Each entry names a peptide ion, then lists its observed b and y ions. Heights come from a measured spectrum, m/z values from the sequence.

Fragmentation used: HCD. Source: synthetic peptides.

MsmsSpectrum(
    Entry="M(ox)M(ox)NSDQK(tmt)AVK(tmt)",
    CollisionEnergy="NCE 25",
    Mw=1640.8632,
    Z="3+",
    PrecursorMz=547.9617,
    mzs=[295.078, 376.276, 409.121, 452.323, 475.344, 496.153, 516.352, 546.381, 573.866, 584.270, 611.180, 617.382, 633.805, 674.403, 747.921],
    intensities=[28, 56, 7, 32, 36, 7, 44, 37, 37, 22, 11, 50, 17, 100, 17],
    annotation=["b2", "y1", "b3", "y4 2+", "y2", "b4", "y5 2+", "y3", "y6 2+", "b8 2+", "b5", "y7 2+", "b9 2+", "y8 2+", "y9 2+"]
)

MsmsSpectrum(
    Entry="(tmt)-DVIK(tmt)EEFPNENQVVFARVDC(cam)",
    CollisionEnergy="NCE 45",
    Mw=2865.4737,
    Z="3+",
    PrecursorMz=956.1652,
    mzs=[179.048, 294.075, 345.197, 393.144, 444.266, 457.807, 522.329, 549.245, 557.350, 586.850, 620.282, 660.384, 765.932, 767.350, 830.453, 866.419, 914.608, 951.504, 965.487, 1043.650, 1093.546, 1172.693, 1207.589, 1319.761, 1336.631, 1547.727],
    intensities=[11, 9, 100, 5, 49, 12, 21, 2, 22, 31, 5, 15, 5, 6, 3, 6, 3, 1, 3, 3, 2, 3, 3, 1, 1, 2],
    annotation=["y1", "y2", "b1", "y3", "b2", "b4 2+", "b5 2+", "y4", "b3", "b6 2+", "y5", "b7 2+", "b9 2+", "y6", "b10 2+", "y7", "b4", "b12 2+", "y8", "b5", "y9", "b6", "y10", "b7", "y11", "y13"]
)

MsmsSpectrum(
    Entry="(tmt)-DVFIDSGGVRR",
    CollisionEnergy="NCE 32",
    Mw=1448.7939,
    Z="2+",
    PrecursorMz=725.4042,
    mzs=[175.119, 316.185, 331.220, 345.197, 444.266, 503.775, 553.309, 591.334, 631.363, 638.348, 746.390, 819.445, 859.474, 906.477, 963.498, 1006.543, 1020.520, 1105.611, 1119.588, 1275.689],
    intensities=[90, 2, 2, 34, 19, 2, 33, 20, 57, 26, 5, 100, 4, 4, 4, 8, 13, 11, 12, 56],
    annotation=["y1", "y6 2+", "y2", "b1", "b2", "y9 2+", "y10 2+", "b3", "y6", "b10 2+", "y7", "b5", "y8", "b6", "b7", "y9", "b8", "y10", "b9", "b10"]
)

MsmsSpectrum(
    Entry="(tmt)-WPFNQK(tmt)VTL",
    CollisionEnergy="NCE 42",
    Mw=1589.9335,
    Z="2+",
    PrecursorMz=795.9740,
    mzs=[416.250, 513.302, 630.369, 660.371, 679.903, 689.476, 730.427, 774.414, 817.534, 902.472, 931.577, 1078.646, 1175.699],
    intensities=[100, 5, 20, 11, 4, 25, 3, 10, 12, 8, 17, 6, 44],
    annotation=["b1", "b2", "b6 2+", "b3", "b7 2+", "y4", "b8 2+", "b4", "y5", "b5", "y6", "y7", "y8"]
)

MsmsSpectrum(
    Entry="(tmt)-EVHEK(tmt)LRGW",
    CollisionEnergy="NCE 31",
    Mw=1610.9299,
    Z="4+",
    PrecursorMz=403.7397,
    mzs=[205.097, 262.119, 298.174, 359.213, 361.218, 362.695, 385.559, 398.913, 418.220, 418.582, 444.784, 458.281, 469.954, 509.306, 531.304, 541.324, 577.835, 595.340, 597.866, 627.369],
    intensities=[4, 3, 13, 62, 7, 6, 20, 1, 2, 6, 29, 61, 2, 100, 10, 2, 23, 7, 1, 4],
    annotation=["y1", "y2", "b3 2+", "b1", "b5 3+", "b4 2+", "y7 3+", "b6 3+", "y3", "y8 3+", "y5 2+", "b2", "b8 3+", "y6 2+", "y4", "b5 2+", "y7 2+", "b3", "b6 2+", "y8 2+"]
)

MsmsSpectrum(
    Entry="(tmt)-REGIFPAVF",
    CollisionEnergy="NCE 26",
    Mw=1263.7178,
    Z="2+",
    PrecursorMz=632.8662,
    mzs=[166.086, 265.155, 386.271, 416.748, 433.245, 465.274, 500.793, 515.314, 550.327, 580.313, 685.419, 832.488, 1000.578, 1099.646],
    intensities=[5, 8, 1, 8, 11, 9, 50, 2, 100, 3, 4, 18, 16, 4],
    annotation=["y1", "y2", "b1", "b5 2+", "y4", "b6 2+", "b7 2+", "b2", "b8 2+", "y5", "b4", "b5", "b7", "b8"]
)

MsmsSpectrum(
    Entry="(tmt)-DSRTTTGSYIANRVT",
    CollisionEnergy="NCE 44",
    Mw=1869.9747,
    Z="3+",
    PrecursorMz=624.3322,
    mzs=[120.066, 219.134, 294.669, 345.197, 375.235, 395.716, 432.229, 446.240, 474.751, 489.278, 518.267, 560.315, 599.799, 642.333, 656.341, 673.399, 691.859, 748.881, 763.900, 836.462, 923.495, 980.516, 1035.527, 1081.564, 1182.611, 1198.590, 1283.659],
    intensities=[10, 6, 27, 100, 8, 2, 28, 5, 12, 15, 77, 55, 91, 26, 40, 24, 20, 17, 15, 12, 8, 19, 8, 9, 7, 12, 6],
    annotation=["y1", "y2", "b3 2+", "b1", "y3", "b5 2+", "b2", "b6 2+", "b7 2+", "y4", "b8 2+", "y5", "b9 2+", "y12 2+", "b10 2+", "y6", "b11 2+", "b12 2+", "y14 2+", "y7", "y8", "y9", "b8", "y10", "y11", "b9", "y12"]
)

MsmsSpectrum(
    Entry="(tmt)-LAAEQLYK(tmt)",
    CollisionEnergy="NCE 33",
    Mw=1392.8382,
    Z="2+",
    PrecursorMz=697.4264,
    mzs=[343.254, 376.276, 414.291, 485.328, 539.339, 614.371, 652.423, 742.430, 780.482, 855.514, 909.524, 980.561, 1018.577, 1051.599],
    intensities=[100, 67, 71, 39, 60, 73, 32, 48, 50, 47, 45, 57, 23, 71],
    annotation=["b1", "y1", "b2", "b3", "y2", "b4", "y3", "b5", "y4", "b6", "y5", "y6", "b7", "y7"]
)

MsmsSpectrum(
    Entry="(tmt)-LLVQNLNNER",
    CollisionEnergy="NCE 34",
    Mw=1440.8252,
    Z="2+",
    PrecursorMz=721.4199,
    mzs=[175.119, 304.162, 343.254, 418.204, 456.338, 532.247, 555.407, 645.331, 683.465, 759.374, 797.508, 887.433, 910.592, 986.501, 1024.635, 1099.585, 1138.678, 1267.721],
    intensities=[63, 7, 100, 6, 75, 8, 50, 8, 27, 14, 29, 23, 10, 27, 7, 34, 3, 8],
    annotation=["y1", "y2", "b1", "y3", "b2", "y4", "b3", "y5", "b4", "y6", "b5", "y7", "b6", "y8", "b7", "y9", "b8", "b9"]
)